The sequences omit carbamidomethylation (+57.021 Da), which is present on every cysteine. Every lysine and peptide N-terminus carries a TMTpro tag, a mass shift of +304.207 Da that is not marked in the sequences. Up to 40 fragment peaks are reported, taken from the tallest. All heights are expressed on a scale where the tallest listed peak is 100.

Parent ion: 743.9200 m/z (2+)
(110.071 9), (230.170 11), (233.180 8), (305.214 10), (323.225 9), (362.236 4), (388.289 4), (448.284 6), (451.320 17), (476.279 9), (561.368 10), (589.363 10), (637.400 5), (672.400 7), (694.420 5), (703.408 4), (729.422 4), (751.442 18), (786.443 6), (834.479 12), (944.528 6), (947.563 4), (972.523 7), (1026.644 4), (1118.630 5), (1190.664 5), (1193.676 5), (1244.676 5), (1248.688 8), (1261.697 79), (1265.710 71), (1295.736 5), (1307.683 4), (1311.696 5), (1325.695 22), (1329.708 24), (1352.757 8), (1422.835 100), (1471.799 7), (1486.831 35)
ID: GNLM(ox)GGWK (prob. 90%)
Modified residues: oxidation on M4; Formula: C54[13C]14H109N13[15N]4O17S; Calculated monoisotopic mass: 1485.8259 Da; Precursor error: -0.3 ppm; Matched intensity: 29%; Order not shown by the fragments: none
Fragment annotation:
1486.831  parent+
751.442  y4+
451.320  y1+
834.479  y5-CH4SO+
589.363  b3+
561.368  a3+
305.214  intact tag
476.279  b2+
672.400  b4-CH4SO+
972.523  b7-CH4SO+
448.284  a2+
786.443  b6-CH4SO+
637.400  y2+
694.420  y3+
362.236  b1+
729.422  b5-CH4SO+
947.563  y6-CH4SO+

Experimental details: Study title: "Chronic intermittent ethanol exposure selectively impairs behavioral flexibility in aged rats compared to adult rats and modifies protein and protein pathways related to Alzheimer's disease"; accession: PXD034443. Material from Rattus norvegicus was analysed. Sample details: material: hippocampus; time: aged (70 weeks old at start); tmt mix: ethanol gavage and water gavage rats; fraction: 13. Proteins were cut into peptides with trypsin. The instrument was Q Exactive HF.